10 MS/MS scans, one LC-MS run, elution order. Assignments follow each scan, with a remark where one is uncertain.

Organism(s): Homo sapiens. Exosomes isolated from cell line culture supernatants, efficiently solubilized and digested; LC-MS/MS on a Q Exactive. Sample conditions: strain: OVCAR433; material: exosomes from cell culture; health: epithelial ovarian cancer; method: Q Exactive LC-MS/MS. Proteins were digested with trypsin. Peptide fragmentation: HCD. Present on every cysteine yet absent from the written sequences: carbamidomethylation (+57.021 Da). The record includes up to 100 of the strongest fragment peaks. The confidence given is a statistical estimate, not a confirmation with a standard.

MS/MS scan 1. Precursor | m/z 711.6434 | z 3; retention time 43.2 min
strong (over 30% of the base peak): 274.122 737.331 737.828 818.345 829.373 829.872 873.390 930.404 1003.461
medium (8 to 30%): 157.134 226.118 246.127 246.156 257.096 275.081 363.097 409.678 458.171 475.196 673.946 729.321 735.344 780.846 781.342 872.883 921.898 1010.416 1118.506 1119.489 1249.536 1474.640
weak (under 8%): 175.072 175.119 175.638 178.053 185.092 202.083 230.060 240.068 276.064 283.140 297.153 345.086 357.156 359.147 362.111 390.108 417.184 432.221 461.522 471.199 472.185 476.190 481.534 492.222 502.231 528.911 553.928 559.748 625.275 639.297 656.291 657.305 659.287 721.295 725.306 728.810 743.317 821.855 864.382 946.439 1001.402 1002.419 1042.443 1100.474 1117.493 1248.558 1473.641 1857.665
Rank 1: LCNSPSPQMN(deam)GKPCEGEAR (prob. 0.99)
Precursor mass error: -0.1 ppm; Organism: Homo sapiens
Explained peaks:
175.119  y1
185.092  internal-SP
202.083  internal-NS
226.118  internal-PQ
246.127  a2
246.156  y2
274.122  b2
275.081  internal-CN
362.111  internal-CNS
409.678  y7^2
432.221  y4
458.171  b4-NH3
472.185  internal-PQMN(deam)
475.196  b4
502.231  y9^2
559.748  y10^2
625.275  y11^2
657.305  internal-PQMN(deam)GK
659.287  b6
673.946  y18^3
721.295  y6
728.810  y13-H2O^2
729.321  y13-NH3^2
737.828  y13^2
781.342  y14^2
818.345  y7
829.872  y15^2
864.382  y16-H2O^2
873.390  y16^2
921.898  y17-NH3^2
930.404  y17^2
946.439  y8
1001.402  y18-H2O^2
1003.461  y9
1010.416  y18^2
1100.474  y10-H2O
1118.506  y10
1249.536  y11
1474.640  y13

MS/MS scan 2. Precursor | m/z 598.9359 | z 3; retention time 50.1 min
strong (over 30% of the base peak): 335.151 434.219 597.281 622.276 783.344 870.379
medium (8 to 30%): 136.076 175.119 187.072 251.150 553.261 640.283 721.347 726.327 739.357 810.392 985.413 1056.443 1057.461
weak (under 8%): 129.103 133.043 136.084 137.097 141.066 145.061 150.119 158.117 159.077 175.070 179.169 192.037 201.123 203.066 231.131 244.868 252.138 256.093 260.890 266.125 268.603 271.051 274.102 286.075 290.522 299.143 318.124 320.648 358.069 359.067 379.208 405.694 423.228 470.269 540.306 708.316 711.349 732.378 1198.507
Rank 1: (carb)-LHQMSVADSGEYVCR (prob. 0.99)
Precursor mass error: +1.9 ppm; Organism: Homo sapiens
Explained peaks:
129.103  a1
133.043  C(cam) immonium
136.076  Y immonium
145.061  internal-SG
159.077  internal-AD-CO
175.070  internal-DS-CO
175.119  y1
187.072  internal-AD
203.066  internal-DS
256.093  internal-ADS-H2O
266.125  internal-HQ
274.102  internal-ADS
299.143  y4^2
318.124  y2-NH3
320.648  b5^2
335.151  y2
405.694  b7^2
434.219  y3
553.261  b4
597.281  y4
622.276  b5-H2O
640.283  b5
708.316  y5-H2O
721.347  b6-H2O
726.327  y5
739.357  b6
783.344  y6
810.392  b7
870.379  y7
985.413  y8
1056.443  y9
1198.507  b11

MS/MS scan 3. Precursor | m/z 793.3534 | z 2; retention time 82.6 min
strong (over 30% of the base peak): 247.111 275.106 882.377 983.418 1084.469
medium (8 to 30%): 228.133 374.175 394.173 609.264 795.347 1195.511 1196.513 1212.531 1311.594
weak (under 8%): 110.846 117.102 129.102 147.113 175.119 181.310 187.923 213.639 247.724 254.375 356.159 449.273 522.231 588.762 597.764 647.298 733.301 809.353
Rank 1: CIVQTTSWSQCSK isolated at M+1 (prob. 0.85); or other (prob. 0.15)
Organism: Homo sapiens
Explained peaks:
129.102  y1-H2O
147.113  y1
228.133  internal-VQ
394.173  y3
522.231  y4
597.764  y10-H2O^2
609.264  y5
647.298  y11-H2O^2
795.347  y6
882.377  y7
983.418  y8
1084.469  y9
1195.511  y10-NH3
1196.513  y10-NH3 M+1
1212.531  y10
1311.594  y11

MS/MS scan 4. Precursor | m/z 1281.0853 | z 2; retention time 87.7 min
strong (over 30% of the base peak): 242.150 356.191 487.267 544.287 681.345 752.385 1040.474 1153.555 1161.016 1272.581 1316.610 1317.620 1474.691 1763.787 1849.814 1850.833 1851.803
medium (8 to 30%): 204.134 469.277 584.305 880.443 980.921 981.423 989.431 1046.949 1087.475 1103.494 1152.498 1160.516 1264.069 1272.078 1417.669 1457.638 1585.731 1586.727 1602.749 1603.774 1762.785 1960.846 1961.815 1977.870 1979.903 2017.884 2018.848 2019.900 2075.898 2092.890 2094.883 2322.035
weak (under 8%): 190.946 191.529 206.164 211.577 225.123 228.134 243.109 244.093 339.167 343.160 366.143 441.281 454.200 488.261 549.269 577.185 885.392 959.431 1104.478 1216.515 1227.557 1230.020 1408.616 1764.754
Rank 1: IQNLDQSCQGTYICQAHGPWGK (prob. 0.99)
Precursor mass error: -1.0 ppm; Organism: Homo sapiens
Explained peaks:
204.134  y2
225.123  b2-NH3
228.134  internal-NL
242.150  b2
243.109  internal-QN
244.093  internal-DQ
339.167  b3-NH3
343.160  internal-NLD
356.191  b3
441.281  a4
469.277  b4
487.267  y4
544.287  y5
584.305  b5
681.345  y6
752.385  y7
880.443  y8
959.431  b8
980.921  y17-NH3^2
981.423  y17-NH3^2 M+1
989.431  y17^2
1040.474  y9
1046.949  y18^2
1087.475  b9
1103.494  y19^2
1153.555  y10
1160.516  y20^2
1161.016  y20^2 M+1
1272.078  parent-H2O^2
1272.581  parent-NH3^2
1316.610  y11
1317.620  y11 M+1
1408.616  b12
1417.669  y12
1474.691  y13
1585.731  y14-NH3
1586.727  y14-NH3 M+1
1602.749  y14
1762.785  y15
1763.787  y15 M+1
1849.814  y16
1850.833  y16 M+1
1960.846  y17-NH3
1977.870  y17
2017.884  b17
2092.890  y18

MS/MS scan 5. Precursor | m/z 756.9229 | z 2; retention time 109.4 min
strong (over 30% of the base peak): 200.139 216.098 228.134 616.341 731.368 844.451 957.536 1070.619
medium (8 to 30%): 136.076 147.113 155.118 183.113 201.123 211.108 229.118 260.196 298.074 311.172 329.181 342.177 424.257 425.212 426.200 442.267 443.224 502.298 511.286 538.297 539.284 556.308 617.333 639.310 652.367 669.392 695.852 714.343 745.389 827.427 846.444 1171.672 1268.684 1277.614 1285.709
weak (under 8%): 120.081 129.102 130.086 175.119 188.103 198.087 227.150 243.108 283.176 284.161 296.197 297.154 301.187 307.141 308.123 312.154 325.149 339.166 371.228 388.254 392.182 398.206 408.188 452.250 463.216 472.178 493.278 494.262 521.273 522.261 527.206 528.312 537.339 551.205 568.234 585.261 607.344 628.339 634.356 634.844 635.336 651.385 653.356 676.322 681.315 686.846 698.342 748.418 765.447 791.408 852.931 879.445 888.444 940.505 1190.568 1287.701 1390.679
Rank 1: NLNTLLLNN(deam)NQIK (prob. 0.55); or NLNTLLLN(deam)NNQIK (prob. 0.45)
Organism: Homo sapiens
Explained peaks for the leading candidate:
129.102  y1-H2O
130.086  y1-NH3
147.113  y1
188.103  internal-NT-CO
198.087  internal-NT-H2O
200.139  a2
211.108  b2-NH3
216.098  internal-NT
228.134  b2
243.108  internal-NQ
260.196  y2
311.172  internal-LNT-H2O
325.149  b3-NH3
329.181  internal-LNT
342.177  b3
371.228  y3-NH3
388.254  y3
425.212  b4-H2O
426.200  b4-NH3
442.267  internal-LNTL
443.224  b4
472.178  internal-NN(deam)NQ
502.298  y4
528.312  a5
538.297  b5-H2O
539.284  b5-NH3
556.308  b5
634.356  y11-H2O^2
634.844  y11-NH3^2
651.385  b6-H2O
652.367  b6-NH3
669.392  b6
714.343  y6-NH3
731.368  y6
765.447  b7-NH3
827.427  y7-NH3
844.451  y7
940.505  y8-NH3
957.536  y8
1070.619  y9
1171.672  y10
1268.684  y11-NH3
1285.709  y11

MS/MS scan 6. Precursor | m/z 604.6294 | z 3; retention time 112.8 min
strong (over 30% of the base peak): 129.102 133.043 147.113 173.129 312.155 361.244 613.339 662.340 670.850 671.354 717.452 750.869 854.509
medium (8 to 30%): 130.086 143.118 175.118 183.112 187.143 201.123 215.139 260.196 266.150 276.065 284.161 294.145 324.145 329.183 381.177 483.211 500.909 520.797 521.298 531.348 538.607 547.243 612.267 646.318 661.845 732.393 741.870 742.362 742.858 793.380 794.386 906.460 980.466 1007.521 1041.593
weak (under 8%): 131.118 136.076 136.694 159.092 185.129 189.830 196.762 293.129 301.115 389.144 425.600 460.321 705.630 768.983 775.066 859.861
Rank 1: (pyro)-QSLCDGQWHSVAVTIK (prob. 0.99)
Precursor mass error: -0.5 ppm; Organism: Homo sapiens
Explained peaks:
129.102  y1-H2O
130.086  y1-NH3
133.043  C(cam) immonium
147.113  y1
159.092  W immonium
173.129  internal-SL-CO
183.112  internal-SL-H2O
187.143  internal-TI-CO
201.123  internal-SL
215.139  internal-TI
260.196  y2
276.065  internal-CD
284.161  a3
294.145  b3-H2O
301.115  internal-DGQ
312.155  b3
324.145  internal-WH
361.244  y3
520.797  y9^2
521.298  y9^2 M+1
531.348  y5
538.607  y14^3
613.339  y11^2
661.845  y12-H2O^2
662.340  y12-NH3^2
670.850  y12^2
671.354  y12^2 M+1
717.452  y7
741.870  y13-H2O^2
750.869  y13^2
854.509  y8

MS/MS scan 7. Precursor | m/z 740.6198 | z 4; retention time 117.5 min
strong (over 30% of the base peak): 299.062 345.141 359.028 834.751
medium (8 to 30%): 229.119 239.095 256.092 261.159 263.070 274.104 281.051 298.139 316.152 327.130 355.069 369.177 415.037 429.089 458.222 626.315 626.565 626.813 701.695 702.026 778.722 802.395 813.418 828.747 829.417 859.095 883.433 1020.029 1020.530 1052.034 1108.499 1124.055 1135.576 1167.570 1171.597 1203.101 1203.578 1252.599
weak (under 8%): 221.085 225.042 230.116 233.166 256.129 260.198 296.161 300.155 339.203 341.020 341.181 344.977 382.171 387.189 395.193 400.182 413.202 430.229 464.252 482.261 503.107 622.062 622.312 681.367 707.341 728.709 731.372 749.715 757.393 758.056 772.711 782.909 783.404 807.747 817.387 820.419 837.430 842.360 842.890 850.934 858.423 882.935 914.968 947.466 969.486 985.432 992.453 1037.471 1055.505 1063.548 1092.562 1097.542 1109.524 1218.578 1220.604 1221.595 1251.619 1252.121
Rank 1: IDSAAPASGSPIQHWM(ox)VISEFQYRPR (prob. 0.90)
Precursor mass error: +1.8 ppm; Organism: Homo sapiens
Explained peaks:
229.119  b2
230.116  internal-SAA
256.092  internal-DSA-H2O
256.129  internal-PAS
274.104  internal-DSA
298.139  b3-H2O
316.152  b3
339.203  internal-PIQ
345.141  internal-DSAA
369.177  b4-H2O
387.189  b4
400.182  internal-PASGS
430.229  a5
458.222  b5
626.315  b7
701.695  y16^3
702.026  y16^3 M+1
749.715  y18^3
778.722  y19^3
802.395  y20^3
834.751  y21^3
858.423  y22^3
882.935  b17^2
883.433  b17^2 M+1
1020.029  y16-CH4SO^2
1020.530  y16-CH4SO^2 M+1
1052.034  y16^2
1124.055  y18^2
1135.576  y19-CH4SO^2
1167.570  y19^2
1203.101  y20^2
1251.619  y21^2
1252.121  y21^2 M+1

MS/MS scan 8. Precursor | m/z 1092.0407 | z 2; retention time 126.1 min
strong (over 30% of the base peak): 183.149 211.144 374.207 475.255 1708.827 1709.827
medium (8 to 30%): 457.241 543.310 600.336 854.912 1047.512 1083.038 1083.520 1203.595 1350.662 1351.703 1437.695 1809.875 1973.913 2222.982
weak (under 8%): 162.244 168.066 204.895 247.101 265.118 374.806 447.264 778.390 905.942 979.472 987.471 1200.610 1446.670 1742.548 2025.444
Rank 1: PLYTPSSSFGVSSCLGGPLEK (prob. 0.90)
Precursor mass error: +2.4 ppm; Organism: Homo sapiens
Explained peaks:
183.149  a2
211.144  b2
265.118  internal-YT
374.207  b3
457.241  b4-H2O
475.255  b4
543.310  y5
600.336  y6
854.912  y17^2
1047.512  y10
1083.038  parent-H2O^2
1083.520  parent-NH3^2
1203.595  y12
1350.662  y13
1437.695  y14
1708.827  y17
1709.827  y17 M+1
1809.875  y18

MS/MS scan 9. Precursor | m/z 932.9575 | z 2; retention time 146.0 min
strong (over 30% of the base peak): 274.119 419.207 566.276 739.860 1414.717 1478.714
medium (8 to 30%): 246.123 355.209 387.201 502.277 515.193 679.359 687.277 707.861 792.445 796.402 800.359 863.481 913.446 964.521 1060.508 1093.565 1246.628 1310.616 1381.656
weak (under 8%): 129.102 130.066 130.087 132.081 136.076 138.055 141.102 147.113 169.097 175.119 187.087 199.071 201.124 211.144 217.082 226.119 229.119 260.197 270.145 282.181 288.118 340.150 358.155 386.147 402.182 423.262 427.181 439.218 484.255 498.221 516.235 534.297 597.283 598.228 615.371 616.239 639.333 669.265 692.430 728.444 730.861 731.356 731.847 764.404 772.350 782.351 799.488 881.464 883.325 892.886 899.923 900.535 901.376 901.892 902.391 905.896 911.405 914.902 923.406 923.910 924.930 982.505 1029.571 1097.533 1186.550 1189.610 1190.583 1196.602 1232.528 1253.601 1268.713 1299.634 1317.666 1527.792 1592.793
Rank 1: SWLPAGCETAILFPM(ox)R (prob. 0.99)
Precursor mass error: -0.4 ppm; Organism: Homo sapiens
Explained peaks:
141.102  internal-PA-CO
169.097  internal-PA
175.119  y1
211.144  internal-LP
226.119  internal-PAG
246.123  a2
274.119  b2
282.181  internal-LPA
355.209  y3-CH4SO
386.147  internal-PAGC
387.201  b3
402.182  y3-NH3
419.207  y3
484.255  b4
502.277  y4-CH4SO
515.193  internal-PAGCE
566.276  y4
616.239  internal-PAGCET
679.359  y5
707.861  y13-CH4SO^2
728.444  y6-CH4SO
730.861  y13-H2O^2
731.356  y13-NH3^2
739.860  y13^2
764.404  y14-CH4SO^2
772.350  b7
792.445  y6
796.402  y14^2
799.488  y7-CH4SO
863.481  y7
900.535  y8-CH4SO
901.376  b8
964.521  y8
1029.571  y9-CH4SO
1093.565  y9
1186.550  b11
1189.610  y10-CH4SO
1246.628  y11-CH4SO
1253.601  y10
1299.634  b12
1310.616  y11
1317.666  y12-CH4SO
1381.656  y12
1414.717  y13-CH4SO
1478.714  y13
1527.792  y14-CH4SO

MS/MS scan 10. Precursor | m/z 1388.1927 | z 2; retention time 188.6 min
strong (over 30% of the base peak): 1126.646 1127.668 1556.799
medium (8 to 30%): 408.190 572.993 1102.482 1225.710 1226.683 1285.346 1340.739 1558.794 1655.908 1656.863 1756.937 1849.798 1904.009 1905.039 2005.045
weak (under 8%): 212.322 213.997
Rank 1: FSEPFYTFTVSEDVPIGTEIDLIR (prob. 0.90)
Precursor mass error: +0.6 ppm; Organism: Homo sapiens
Explained peaks:
408.190  internal-PFY
1102.482  b9-H2O
1126.646  y10
1225.710  y11
1340.739  y12
1556.799  y14
1655.908  y15
1756.937  y16
1904.009  y17
2005.045  y18